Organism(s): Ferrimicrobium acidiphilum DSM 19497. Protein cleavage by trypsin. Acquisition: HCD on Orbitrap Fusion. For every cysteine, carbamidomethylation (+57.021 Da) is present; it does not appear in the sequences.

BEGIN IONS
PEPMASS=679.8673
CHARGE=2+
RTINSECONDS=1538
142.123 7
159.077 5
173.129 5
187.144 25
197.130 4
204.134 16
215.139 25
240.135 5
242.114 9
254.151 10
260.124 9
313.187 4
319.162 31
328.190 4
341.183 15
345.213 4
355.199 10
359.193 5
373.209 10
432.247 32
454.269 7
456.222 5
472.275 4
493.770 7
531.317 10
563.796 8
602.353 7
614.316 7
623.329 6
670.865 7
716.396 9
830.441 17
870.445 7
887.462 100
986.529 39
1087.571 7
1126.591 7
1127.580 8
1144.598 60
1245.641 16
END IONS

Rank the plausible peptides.
ITGTVGNNAVLN[Deamidated]GK (prob. 99%)

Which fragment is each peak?
204.134,y2
319.162,y3
432.247,y4
531.317,y5
602.353,y6
716.396,y7
830.441,y8
887.462,y9
986.529,y10
493.770,y10(2+)
1087.571,y11
1144.598,y12
1245.641,y13
623.329,y13(2+)
215.139,b2
373.209,b4
472.275,b5
1126.591,y12-18
1127.580,y12-17
563.796,y12-18(2+)
614.316,y13-18(2+)
197.130,b2-18
254.151,b3-18
355.199,b4-18
454.269,b5-18
187.144,a2
345.213,a4
670.865,prec-18(2+)
159.077,int. TG
242.114,int. TGT-18
260.124,int. TGT
328.190,int. VLN[Deamidated]
359.193,int. TGTV

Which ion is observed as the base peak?
Peak at m/z 887.462, assigned y9: the last 9 residues (GNNAVLNGK), charge 1+.

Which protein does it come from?
Uncharacterized protein (FEAC_24950, A0A0D8FU75), residues 113 to 126.